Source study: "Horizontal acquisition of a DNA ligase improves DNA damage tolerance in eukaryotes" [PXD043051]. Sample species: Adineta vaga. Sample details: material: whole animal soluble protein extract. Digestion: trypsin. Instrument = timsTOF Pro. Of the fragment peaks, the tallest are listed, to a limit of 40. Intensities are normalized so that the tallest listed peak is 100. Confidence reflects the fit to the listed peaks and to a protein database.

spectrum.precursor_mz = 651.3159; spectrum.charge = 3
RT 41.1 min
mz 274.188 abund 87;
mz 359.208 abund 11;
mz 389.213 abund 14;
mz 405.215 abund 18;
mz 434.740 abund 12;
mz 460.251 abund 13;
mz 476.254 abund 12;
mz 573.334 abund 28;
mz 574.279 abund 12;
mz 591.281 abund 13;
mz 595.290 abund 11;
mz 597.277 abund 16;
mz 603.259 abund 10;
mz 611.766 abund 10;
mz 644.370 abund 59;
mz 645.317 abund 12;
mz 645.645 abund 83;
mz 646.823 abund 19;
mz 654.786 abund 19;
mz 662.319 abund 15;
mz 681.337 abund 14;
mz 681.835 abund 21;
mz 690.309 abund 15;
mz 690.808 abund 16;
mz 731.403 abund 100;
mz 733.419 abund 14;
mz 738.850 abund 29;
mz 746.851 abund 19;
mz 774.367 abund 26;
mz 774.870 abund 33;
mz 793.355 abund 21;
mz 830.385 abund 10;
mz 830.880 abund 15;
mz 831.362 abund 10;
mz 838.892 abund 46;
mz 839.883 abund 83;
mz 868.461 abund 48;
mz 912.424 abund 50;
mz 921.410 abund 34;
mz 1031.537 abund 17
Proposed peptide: KFEADAMQYHGE[Methyl]ISGVR
Probability: 0.75
Marked peaks:
274.188 → y2
731.403 → y7
868.461 → y8
434.740 → y8++
1031.537 → y9
681.337 → y12++
738.850 → y13++
774.367 → y14++
838.892 → y15++
912.424 → y16++
405.215 → b3
476.254 → b4
591.281 → b5
662.319 → b6
793.355 → b7
921.410 → b8
839.883 → b15++
830.385 → y15-NH3++
830.880 → b15-H2O++
831.362 → b15-NH3++
645.317 → precursor-H2O+++
645.645 → precursor-NH3+++
681.835 → y12++ 13C
774.870 → y14++ 13C